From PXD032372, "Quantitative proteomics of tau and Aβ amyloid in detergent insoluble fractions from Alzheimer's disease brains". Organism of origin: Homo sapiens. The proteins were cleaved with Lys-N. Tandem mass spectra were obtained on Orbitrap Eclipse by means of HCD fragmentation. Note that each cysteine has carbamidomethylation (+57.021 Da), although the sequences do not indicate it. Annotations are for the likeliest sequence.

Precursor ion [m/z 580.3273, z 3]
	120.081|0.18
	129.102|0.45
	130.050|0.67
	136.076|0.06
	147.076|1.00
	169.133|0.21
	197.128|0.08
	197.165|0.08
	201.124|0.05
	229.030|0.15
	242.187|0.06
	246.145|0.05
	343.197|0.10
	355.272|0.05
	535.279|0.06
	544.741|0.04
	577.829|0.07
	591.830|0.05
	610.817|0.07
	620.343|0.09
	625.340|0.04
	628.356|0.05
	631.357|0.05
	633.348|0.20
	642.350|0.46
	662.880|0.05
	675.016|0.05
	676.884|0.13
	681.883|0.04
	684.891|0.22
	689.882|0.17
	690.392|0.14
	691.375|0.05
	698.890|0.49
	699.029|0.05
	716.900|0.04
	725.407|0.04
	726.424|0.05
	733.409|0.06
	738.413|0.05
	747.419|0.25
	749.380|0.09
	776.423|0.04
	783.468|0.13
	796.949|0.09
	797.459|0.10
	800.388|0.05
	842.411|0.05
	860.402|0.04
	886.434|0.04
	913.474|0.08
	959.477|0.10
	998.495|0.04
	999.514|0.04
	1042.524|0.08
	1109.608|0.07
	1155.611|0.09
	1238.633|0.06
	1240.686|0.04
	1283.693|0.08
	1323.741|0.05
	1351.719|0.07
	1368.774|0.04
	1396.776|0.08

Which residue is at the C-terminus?
Q = glutamine.

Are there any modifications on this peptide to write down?
Modifications to report: none.

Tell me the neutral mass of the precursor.
1737.960 Da, obtained as 3 × (m/z − 1.00728).

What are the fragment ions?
{"147.076": "y(1) +Q", "246.145": "y(2) +V", "343.197": "y(3) +P", "242.187": "b(2) +KL", "355.272": "b(3) +L", "913.474": "b(8)", "535.279": "b(9)^2 +R", "591.830": "b(10)^2 +I", "1283.693": "b(11) +T", "642.350": "b(11)^2", "1396.776": "b(12) +I", "698.890": "b(12)^2", "747.419": "b(13)^2 +P", "796.949": "b(14)^2 +V", "130.050": "y(1)-NH3", "1238.633": "y(11)-NH3", "169.133": "b(3)-H2O^2", "633.348": "b(11)-H2O^2", "689.882": "b(12)-H2O^2", "690.392": "b(12)-NH3^2", "738.413": "b(13)-H2O^2", "1368.774": "a(12)", "197.128": "internal-PV"}

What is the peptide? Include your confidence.
KLLEGEENRITIPVQ
Probability correct: 99%
Next best: nothing close

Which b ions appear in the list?
b2, b3, b8, b9, b10, b11, b12, b13 and b14.

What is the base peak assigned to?
Peak m/z 147.076 -> y(1): the last residue (Q), charge 1+.

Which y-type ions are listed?
y1, y2 and y3.

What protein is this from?
Glial fibrillary acidic protein (GFAP, P14136), residues 368 to 382.